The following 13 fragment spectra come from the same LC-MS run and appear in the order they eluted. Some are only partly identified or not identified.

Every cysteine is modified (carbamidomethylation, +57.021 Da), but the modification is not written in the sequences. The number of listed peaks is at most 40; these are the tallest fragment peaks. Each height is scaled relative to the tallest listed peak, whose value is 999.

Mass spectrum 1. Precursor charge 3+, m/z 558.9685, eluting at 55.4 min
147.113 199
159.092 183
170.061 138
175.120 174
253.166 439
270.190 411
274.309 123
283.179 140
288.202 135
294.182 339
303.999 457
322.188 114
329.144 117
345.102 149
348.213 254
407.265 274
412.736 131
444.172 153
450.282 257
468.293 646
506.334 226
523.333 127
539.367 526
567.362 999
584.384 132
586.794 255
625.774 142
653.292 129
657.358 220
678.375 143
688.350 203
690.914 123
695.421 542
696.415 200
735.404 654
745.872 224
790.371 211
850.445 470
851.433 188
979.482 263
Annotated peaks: 147.113 -> y1 | 294.182 -> y2 | 407.265 -> y3 | 506.334 -> y4 | 735.404 -> y7 | 979.482 -> y9 | 270.190 -> b2 | 468.293 -> b4 | 567.362 -> b5 | 695.421 -> b6 | 348.213 -> b6²⁺ | 412.736 -> b7²⁺ | 253.166 -> b2-NH3 | 175.120 -> b3-H2O²⁺ | 450.282 -> b4-H2O | 539.367 -> a5 | 329.144 -> int. GGDV | 345.102 -> int. DGGD
ID: IRPTVQEDGGDVIFK via the M+1 peak
Conf.: high, 99%
Other possibilities: nothing close
Formula: C74H120N20O24
Share of listed intensity explained: 61%
Bond coverage: 10 of 14
Species: Danio rerio
Order taken from the database: I1-R2, P3-T4, G9-D11

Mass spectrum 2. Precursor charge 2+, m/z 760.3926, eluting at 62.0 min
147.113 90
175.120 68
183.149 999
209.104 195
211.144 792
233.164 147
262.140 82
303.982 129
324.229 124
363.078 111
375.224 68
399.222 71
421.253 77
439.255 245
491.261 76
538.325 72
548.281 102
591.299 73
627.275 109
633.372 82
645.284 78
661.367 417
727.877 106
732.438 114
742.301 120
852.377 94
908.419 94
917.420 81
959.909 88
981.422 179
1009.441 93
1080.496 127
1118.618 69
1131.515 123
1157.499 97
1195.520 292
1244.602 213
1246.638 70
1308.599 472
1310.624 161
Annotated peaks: nothing assigned
ID: unassigned

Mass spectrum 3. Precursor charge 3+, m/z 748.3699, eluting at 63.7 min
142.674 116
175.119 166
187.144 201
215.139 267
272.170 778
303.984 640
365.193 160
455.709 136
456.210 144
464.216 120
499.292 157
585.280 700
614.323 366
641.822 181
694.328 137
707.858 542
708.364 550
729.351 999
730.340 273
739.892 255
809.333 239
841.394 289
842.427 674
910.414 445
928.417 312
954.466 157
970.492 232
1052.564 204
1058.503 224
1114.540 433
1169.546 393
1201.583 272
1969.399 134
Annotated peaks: 175.119 -> y1 | 272.170 -> y2 | 499.292 -> y4 | 614.323 -> y5 | 729.351 -> y6 | 842.427 -> y7 | 970.492 -> y8 | 1114.540 -> y10 | 1201.583 -> y11 | 365.193 -> b3 | 694.328 -> b6 | 841.394 -> b7 | 928.417 -> b8 | 910.414 -> b8-H2O | 455.709 -> b8-H2O²⁺ | 456.210 -> b8-NH3²⁺
ID: NLHQSNFSLSGSQIDDNIPR via the M+1 peak
Conf.: high, 99%
Other possibilities: nothing close
Formula: C94H148N30O34
Share of listed intensity explained: 52%
Bond coverage: 13 of 19
Species: Danio rerio
Order taken from the database: N1-H3, Q4-N6, G11-S12, N17-I18

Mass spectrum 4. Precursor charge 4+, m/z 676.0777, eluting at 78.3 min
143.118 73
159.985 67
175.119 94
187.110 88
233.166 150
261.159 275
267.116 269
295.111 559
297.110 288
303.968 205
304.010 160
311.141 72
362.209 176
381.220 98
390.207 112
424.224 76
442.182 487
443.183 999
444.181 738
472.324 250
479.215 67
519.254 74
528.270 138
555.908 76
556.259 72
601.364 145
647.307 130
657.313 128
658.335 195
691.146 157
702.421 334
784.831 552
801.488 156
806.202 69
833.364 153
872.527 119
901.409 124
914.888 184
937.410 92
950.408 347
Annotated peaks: 175.119 -> y1 | 472.324 -> y4 | 601.364 -> y5 | 702.421 -> y6 | 801.488 -> y7 | 872.527 -> y8 | 647.307 -> b11²⁺ | 784.831 -> b13²⁺ | 833.364 -> b14²⁺ | 555.908 -> b14³⁺ | 914.888 -> b15²⁺ | 950.408 -> b16²⁺
ID: GYFEDRRPSANCDPYAVTEALIR via the M+1 peak
Conf.: fairly high, 90%
Other possibilities: nothing close
Formula: C117H178N34O38S
Share of listed intensity explained: 30%
Bond coverage: 9 of 22
Order taken from the database: G1-N11, C12-D13, A20-I22

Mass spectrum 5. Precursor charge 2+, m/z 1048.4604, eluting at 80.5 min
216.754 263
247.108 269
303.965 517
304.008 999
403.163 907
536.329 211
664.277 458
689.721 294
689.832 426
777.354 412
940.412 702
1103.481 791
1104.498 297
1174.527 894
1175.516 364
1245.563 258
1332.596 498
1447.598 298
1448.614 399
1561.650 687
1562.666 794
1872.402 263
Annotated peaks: 664.277 -> y5 | 777.354 -> y6 | 940.412 -> y7 | 1103.481 -> y8 | 1174.527 -> y9 | 1245.563 -> y10 | 1332.596 -> y11 | 1447.598 -> y12 | 1561.650 -> y13 | 403.163 -> b3-H2O | 1562.666 -> y13 iso1
ID: EYQLNDSAAYYLNDMER via the M+1 peak
Conf.: high, 99%
Other possibilities: nothing close
Formula: C90H131N23O33S
Share of listed intensity explained: 61%
Bond coverage: 9 of 16
Species: Danio rerio
Order taken from the database: E1-L4, N13-R17

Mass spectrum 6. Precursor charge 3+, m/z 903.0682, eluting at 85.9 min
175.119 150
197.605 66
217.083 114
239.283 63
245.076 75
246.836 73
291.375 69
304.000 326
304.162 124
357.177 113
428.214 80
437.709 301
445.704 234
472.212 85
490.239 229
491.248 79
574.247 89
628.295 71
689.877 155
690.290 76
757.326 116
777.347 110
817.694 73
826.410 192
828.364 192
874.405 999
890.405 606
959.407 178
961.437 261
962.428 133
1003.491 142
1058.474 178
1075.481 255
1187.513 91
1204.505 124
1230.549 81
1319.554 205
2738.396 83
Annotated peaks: 175.119 -> y1 | 304.162 -> y2 | 490.239 -> y3 | 777.347 -> y6 | 874.405 -> y7 | 437.709 -> y7²⁺ | 961.437 -> y8 | 1075.481 -> y9 | 1204.505 -> y10 | 1319.554 -> y11 | 357.177 -> b3 | 428.214 -> b4 | 628.295 -> b6 | 757.326 -> b7 | 828.364 -> b8 | 959.407 -> b9 | 1058.474 -> b10 | 472.212 -> y8-H2O²⁺ | 1187.513 -> y10-NH3 | 1230.549 -> y22-H2O²⁺ | 217.083 -> int. SE | 245.076 -> int. DE
ID: LDQAAEEAMVSELDENSPGTEWER via the M+1 peak
Conf.: high, 99%
Other possibilities: nothing close
Formula: C112H172N30O46S
Share of listed intensity explained: 63%
Bond coverage: 16 of 23
Species: Danio rerio
Order taken from the database: L1-Q3, A5-E6, S11-L13, G19-E21

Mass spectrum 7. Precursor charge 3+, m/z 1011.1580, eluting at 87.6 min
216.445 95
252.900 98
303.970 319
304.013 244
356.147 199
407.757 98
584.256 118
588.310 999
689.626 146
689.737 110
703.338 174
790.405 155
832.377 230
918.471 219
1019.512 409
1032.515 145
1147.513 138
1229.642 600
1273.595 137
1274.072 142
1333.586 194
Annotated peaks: 588.310 -> y6 | 703.338 -> y7 | 832.377 -> y8 | 1032.515 -> y10 | 1147.513 -> y11 | 1333.586 -> y13 | 790.405 -> b6 | 918.471 -> b7 | 1019.512 -> b8 | 1229.642 -> b10 | 356.147 -> int. PEE | 584.256 -> int. PEEID
ID: RLDEYLQTPLPEEIDADSLEDPGASTR via the M+1 peak
Conf.: fairly high, 90%
Other possibilities: nothing close
Formula: C129H204N34O50
Share of listed intensity explained: 72%
Bond coverage: 10 of 26
Order taken from the database: R1-L6, P9-L10, P11-I14, D15-A16, S18-L19, P22-R27

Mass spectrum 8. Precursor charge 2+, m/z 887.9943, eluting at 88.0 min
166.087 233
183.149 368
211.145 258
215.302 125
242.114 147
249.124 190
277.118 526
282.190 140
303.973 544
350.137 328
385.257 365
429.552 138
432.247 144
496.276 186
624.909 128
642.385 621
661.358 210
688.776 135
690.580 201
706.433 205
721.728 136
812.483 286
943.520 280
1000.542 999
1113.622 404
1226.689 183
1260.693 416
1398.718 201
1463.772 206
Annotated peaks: 385.257 -> y3 | 943.520 -> y9 | 1000.542 -> y10 | 1113.622 -> y11 | 1260.693 -> y12 | 211.145 -> b2 | 661.358 -> b6 | 496.276 -> b5-H2O | 183.149 -> a2 | 249.124 -> int. TF
ID: LPTTTFIGGSETALPLR via the M+1 peak
Conf.: fairly high, 90%
Other possibilities: nothing close
Formula: C80H132N20O25
Share of listed intensity explained: 44%
Bond coverage: 6 of 16
Species: Danio rerio
Order taken from the database: L1-P2, G9-L14, P15-R17

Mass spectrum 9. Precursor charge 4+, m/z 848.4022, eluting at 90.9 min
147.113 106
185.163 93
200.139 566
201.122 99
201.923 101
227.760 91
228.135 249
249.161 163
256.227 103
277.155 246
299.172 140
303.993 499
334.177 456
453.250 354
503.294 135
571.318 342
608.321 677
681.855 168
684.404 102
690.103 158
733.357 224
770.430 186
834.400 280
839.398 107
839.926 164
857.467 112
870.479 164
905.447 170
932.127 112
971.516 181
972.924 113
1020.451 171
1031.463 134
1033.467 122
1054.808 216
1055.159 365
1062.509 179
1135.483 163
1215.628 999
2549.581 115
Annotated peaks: 147.113 -> y1 | 503.294 -> y4 | 733.357 -> y6 | 834.400 -> y7 | 905.447 -> y8 | 1020.451 -> y9 | 1135.483 -> y10 | 1054.808 -> y28³⁺ | 228.135 -> b2 | 299.172 -> b3 | 839.926 -> b15²⁺ | 839.398 -> b8-NH3 | 1062.509 -> b19-H2O²⁺ | 200.139 -> a2
ID: NLAEILSDREEIAHSM[Oxidation]QSTLDDATDDWGIK via the M+1 peak
Conf.: fairly high, 90%
Other possibilities: nothing close
Formula: C142H225N39O55S
Share of listed intensity explained: 31%
Bond coverage: 10 of 29
Species: Danio rerio
Order taken from the database: N1-L2, E4-S15, M16-L20, W27-I29

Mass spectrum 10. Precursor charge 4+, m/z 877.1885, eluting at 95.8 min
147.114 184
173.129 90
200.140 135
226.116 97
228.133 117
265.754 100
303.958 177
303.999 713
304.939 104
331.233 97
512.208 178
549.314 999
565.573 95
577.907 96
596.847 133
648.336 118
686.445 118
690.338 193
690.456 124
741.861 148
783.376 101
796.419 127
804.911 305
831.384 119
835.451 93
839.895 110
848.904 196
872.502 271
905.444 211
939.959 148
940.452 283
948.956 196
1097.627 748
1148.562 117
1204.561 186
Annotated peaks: 147.114 -> y1 | 331.233 -> y3 | 686.445 -> y6 | 872.502 -> y8 | 1097.627 -> y10 | 549.314 -> y10²⁺ | 804.911 -> y16²⁺ | 1148.562 -> b11 | 848.904 -> b15²⁺ | 905.444 -> b16²⁺ | 948.956 -> b17²⁺ | 1204.561 -> b23²⁺ | 940.452 -> b27³⁺ | 783.376 -> b14-NH3²⁺ | 839.895 -> b15-H2O²⁺ | 939.959 -> b17-H2O²⁺ | 200.140 -> int. IN-CO | 228.133 -> int. IN | 512.208 -> int. PNGGGE
ID: FNGGGHINHTIFWTNLSPNGGGEPQGELLEAIK via the M+1 peak
Conf.: fairly high, 90%
Other possibilities: nothing close
Formula: C157H234N44O48
Share of listed intensity explained: 65%
Bond coverage: 9 of 32
Species: Danio rerio
Order taken from the database: F1-I11, F12-N15, P18-E23, P24-Q25, G26-E27, L28-E30, A31-I32

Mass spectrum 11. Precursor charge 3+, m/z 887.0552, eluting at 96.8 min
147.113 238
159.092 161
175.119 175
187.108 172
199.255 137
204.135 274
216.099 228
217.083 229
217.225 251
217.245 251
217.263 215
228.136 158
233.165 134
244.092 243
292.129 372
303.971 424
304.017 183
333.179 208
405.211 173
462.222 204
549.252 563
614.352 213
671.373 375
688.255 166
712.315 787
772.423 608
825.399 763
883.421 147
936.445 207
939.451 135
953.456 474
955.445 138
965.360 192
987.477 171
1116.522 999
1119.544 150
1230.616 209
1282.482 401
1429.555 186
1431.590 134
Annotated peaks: 147.113 -> y1 | 204.135 -> y2 | 333.179 -> y3 | 462.222 -> y4 | 549.252 -> y5 | 712.315 -> y6 | 825.399 -> y7 | 953.456 -> y8 | 1116.522 -> y9 | 244.092 -> b2 | 688.255 -> b6 | 965.360 -> b8 | 1282.482 -> b11 | 1429.555 -> b12 | 187.108 -> y2-NH3 | 216.099 -> a2 | 217.083 -> int. TD | 292.129 -> int. YQ | 405.211 -> int. IYQ
ID: NENSNENYTTDFIYQLYSEEGK via the M+1 peak
Conf.: high, 99%
Other possibilities: nothing close
Formula: C115H164N28O45
Share of listed intensity explained: 60%
Bond coverage: 14 of 21
Species: Danio rerio
Order taken from the database: N1-E2, N3-E6, N7-Y8, T9-D11

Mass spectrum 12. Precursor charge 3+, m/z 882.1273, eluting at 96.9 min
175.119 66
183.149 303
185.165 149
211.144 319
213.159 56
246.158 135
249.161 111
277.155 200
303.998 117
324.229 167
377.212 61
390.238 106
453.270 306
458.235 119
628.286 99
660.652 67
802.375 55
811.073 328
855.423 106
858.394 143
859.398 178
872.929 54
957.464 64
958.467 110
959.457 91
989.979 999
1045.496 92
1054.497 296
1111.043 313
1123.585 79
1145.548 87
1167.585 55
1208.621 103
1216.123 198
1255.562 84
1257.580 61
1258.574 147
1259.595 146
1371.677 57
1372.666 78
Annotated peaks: 175.119 -> y1 | 377.212 -> y3 | 1255.562 -> y11 | 628.286 -> y11²⁺ | 855.423 -> y15²⁺ | 989.979 -> y18²⁺ | 1054.497 -> y19²⁺ | 1111.043 -> y20²⁺ | 1167.585 -> y21²⁺ | 1216.123 -> y22²⁺ | 811.073 -> y22³⁺ | 213.159 -> b2 | 1045.496 -> y19-H2O²⁺ | 185.165 -> a2 | 183.149 -> int. PL-CO | 211.144 -> int. PL | 324.229 -> int. PLL | 453.270 -> int. PLLE
ID: LVPLLEPGDIIIDGGNSEYRDTTR via the M+1 peak
Conf.: fairly high, 90%
Other possibilities: nothing close
Formula: C115H187N31O40
Share of listed intensity explained: 63%
Bond coverage: 9 of 23
Species: Danio rerio
Order taken from the database: L1-V2, P7-D9, I10-D13, G14-D21

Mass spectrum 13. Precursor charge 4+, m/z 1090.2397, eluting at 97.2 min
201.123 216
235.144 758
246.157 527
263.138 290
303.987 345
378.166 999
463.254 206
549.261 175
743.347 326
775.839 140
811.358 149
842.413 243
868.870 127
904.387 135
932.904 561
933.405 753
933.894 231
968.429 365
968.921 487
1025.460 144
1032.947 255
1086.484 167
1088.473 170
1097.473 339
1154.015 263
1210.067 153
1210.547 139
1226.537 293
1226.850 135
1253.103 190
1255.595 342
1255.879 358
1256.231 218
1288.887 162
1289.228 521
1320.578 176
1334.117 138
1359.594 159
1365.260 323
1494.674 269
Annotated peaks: 246.157 -> y2 | 549.261 -> y5 | 743.347 -> y7 | 842.413 -> y8 | 1086.484 -> y10 | 1320.578 -> y12 | 775.839 -> y14²⁺ | 811.358 -> y15²⁺ | 868.870 -> y16²⁺ | 904.387 -> y17²⁺ | 932.904 -> y18²⁺ | 968.429 -> y19²⁺ | 1032.947 -> y20²⁺ | 1097.473 -> y21²⁺ | 1154.015 -> y22²⁺ | 1210.547 -> y23²⁺ | 1494.674 -> y29²⁺ | 1226.537 -> y34³⁺ | 1289.228 -> y36³⁺ | 1365.260 -> y38³⁺ | 263.138 -> b2 | 378.166 -> b3 | 968.921 -> b17²⁺ | 1025.460 -> b18²⁺ | 1088.473 -> y21-H2O²⁺ | 1359.594 -> b25-NH3²⁺ | 235.144 -> a2 | 933.405 -> y18²⁺ iso1
ID: VYDITSFM[Oxidation]EEHPGGEEVLLEQ[Deamidated]AGADATESFEDVGHSTDAR via the M+2 peak
Conf.: low, 45%
Other possibilities: VYDITSFM[Oxidation]EEHPGGEEVLLEQAGADATESFEDVGHSTDAR via the M+3 peak (low, 40%)
Either deamidation, or the instrument picked a heavier isotope.
Species: Danio rerio

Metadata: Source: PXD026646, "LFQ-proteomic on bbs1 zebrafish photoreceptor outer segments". Sample source (organism): Danio rerio. Sample details: material: photoreceptor outer segments (retina); genotype: bbs1 knockout; time: adult, 5 months; extract: sucrose gradient enriched outer segments. Digestion: trypsin. Fragmentation by HCD; spectra measured on Q Exactive HF.